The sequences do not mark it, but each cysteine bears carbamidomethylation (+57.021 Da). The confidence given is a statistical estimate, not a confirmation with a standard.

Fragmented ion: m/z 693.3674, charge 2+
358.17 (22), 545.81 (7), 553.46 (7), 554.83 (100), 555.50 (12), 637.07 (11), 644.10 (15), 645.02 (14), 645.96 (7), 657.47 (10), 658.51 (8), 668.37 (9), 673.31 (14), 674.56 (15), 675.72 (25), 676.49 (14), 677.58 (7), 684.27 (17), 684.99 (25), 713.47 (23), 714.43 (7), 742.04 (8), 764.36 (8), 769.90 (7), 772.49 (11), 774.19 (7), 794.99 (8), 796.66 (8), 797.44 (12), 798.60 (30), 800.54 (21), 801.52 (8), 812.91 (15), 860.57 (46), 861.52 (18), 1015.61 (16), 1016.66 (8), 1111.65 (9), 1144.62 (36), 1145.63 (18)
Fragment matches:
m/z 713.47: y6
m/z 800.54: y7
m/z 1015.61: y9
m/z 1144.62: y10
m/z 637.07: y11^2+
m/z 673.31: b6
m/z 1111.65: b10
m/z 684.27: parent-H2O^2+
m/z 714.43: y6 iso1
m/z 801.52: y7 iso1
m/z 1016.66: y9 iso1
m/z 1145.63: y10 iso1
Sequence: LQESQSPELVQK [high]
Mods: none
Chemical formula: C59H100N16O22
Monoisotopic mass: 1384.7198 Da
Precursor mass error: +0.3 ppm
Share of listed intensity explained: 28%
Cleavages seen: 6 of 11
Measured neutral mass: 1384.720 Da
Stretches of unproven order: S4-Q5, P7-V10, Q11-K12

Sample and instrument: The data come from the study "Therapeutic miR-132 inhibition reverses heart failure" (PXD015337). Organism: Rattus norvegicus. Conditions of this sample: material: neonatal rat cardiomyocytes, membrane protein fraction. The protease used was trypsin. What were the spectra measured on? Orbitrap Fusion Lumos. Fragment tolerance: 0.5 m/z.